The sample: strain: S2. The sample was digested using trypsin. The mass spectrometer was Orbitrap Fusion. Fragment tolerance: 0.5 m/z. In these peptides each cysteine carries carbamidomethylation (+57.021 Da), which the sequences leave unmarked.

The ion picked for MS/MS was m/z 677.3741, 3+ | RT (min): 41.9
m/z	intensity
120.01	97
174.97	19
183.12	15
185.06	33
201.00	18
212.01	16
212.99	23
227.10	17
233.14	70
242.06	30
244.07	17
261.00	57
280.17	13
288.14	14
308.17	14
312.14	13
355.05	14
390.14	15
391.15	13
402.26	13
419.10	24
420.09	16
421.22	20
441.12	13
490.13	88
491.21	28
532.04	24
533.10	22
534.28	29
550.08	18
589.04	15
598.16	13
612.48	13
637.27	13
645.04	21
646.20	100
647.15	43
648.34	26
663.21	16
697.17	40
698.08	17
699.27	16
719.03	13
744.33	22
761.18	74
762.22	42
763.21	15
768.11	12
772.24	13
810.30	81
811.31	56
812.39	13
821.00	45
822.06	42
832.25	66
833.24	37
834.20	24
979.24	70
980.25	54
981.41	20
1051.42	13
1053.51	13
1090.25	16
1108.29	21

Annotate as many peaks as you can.
120.01: imm F
174.97: y1+
233.14: a2+
261.00: b2+
288.14: y2+
390.14: b3+
419.10: y3+
490.13: y4+
491.21: y4+ iso1
646.20: y6+
647.15: y6+ iso1
697.17: b6+
698.08: b6+ iso1
761.18: y7+
762.22: y7+ iso1
772.24: y14++
810.30: b7+
821.00: y15++
832.25: y8+
833.24: y8+ iso1
979.24: y9+
980.25: y9+ iso1
1051.42: b9+

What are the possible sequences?
#1 FLEPPLILQFADGVAMLR: firm, 99%

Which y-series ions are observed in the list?
y1, y2, y3, y4, y6, y7, y8, y9, y14 and y15.

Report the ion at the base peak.
The peak at m/z 646.20 is assigned to y6+, which represents the last 6 residues (GVAMLR), charge 1+.

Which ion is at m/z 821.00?
What appears at m/z 821.00 is y15++, namely the last 15 residues (PPLILQFADGVAMLR), charge 2+.

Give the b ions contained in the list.
b2, b3, b6, b7 and b9.